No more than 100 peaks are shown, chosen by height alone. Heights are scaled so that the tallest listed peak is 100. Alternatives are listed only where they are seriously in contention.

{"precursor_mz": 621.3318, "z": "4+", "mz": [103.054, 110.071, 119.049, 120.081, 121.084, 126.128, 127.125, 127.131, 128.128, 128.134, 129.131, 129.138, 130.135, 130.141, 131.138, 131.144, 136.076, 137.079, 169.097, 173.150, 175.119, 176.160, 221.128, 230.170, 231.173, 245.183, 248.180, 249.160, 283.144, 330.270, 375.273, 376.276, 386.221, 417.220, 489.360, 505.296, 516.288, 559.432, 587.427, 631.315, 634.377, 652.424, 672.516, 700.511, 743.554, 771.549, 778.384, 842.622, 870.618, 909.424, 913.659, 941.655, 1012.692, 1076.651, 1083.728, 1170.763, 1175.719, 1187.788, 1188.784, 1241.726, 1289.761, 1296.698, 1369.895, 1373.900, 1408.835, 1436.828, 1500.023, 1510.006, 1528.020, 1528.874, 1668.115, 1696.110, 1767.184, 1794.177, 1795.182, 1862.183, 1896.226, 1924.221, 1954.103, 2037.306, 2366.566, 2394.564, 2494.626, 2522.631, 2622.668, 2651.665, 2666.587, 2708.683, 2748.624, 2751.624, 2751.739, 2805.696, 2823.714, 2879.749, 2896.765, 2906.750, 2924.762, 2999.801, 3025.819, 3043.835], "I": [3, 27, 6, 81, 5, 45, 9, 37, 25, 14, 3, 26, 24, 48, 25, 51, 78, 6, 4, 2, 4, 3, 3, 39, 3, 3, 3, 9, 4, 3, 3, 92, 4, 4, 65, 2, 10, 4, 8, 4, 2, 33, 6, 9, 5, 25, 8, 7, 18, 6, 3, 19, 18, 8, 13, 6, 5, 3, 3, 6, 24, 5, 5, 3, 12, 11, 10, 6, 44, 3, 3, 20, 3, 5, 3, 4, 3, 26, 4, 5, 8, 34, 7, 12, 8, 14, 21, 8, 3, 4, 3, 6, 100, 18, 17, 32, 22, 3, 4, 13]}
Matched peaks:
175.12	y1 +R
417.22	y4 +GGQ
516.29	y5 +V
631.32	y6 +D
778.38	y7 +F
909.42	y8 +M
505.30	b2 +[+229.1629]-FQ
1076.65	b5 +VDK[+229.1629]
1175.72	b6 +V
1289.76	b7 +N
1436.83	b8 +F
1408.84	a8
110.07	imm H
120.08	imm F
230.17	tag ion
126.13	reporter
127.13	reporter
127.13	reporter
128.13	reporter
128.13	reporter
129.13	reporter
129.14	reporter
130.14	reporter
130.14	reporter
131.14	reporter
131.14	reporter
121.08	imm F M+1
231.17	tag ion M+1
Interpretation: [+229.1629]-FQVDK[+229.1629]VNFHMFDVGGQR
Probability correct: 0.99
PTMs: a TMT 6/10/11-plex tag on the N-terminus and a TMT 6/10/11-plex tag on K5 | Formula: C107[13C]8H174N28[15N]2O29S | Theoretical neutral mass: 2481.2993 Da | Intensity explained: 37% | Bonds covered: 11 of 16 | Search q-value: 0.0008 | Observed mass: 2481.298 Da | Residues whose order the peaks leave open: F1-Q2, V3-K5, G14-Q16

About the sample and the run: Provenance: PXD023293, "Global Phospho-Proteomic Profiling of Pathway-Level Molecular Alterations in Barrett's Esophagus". Sample origin: Homo sapiens. Sample conditions: material: esophageal biopsy; multiplexed: Barrett's esophagus, paired adjacent normal and non-Barrett's control biopsies. Digestion protease: trypsin. Acquisition instrument: Q Exactive HF-X. The peak lists were processed by MaxQuant, which moves fragments of known charge to their 1+ m/z.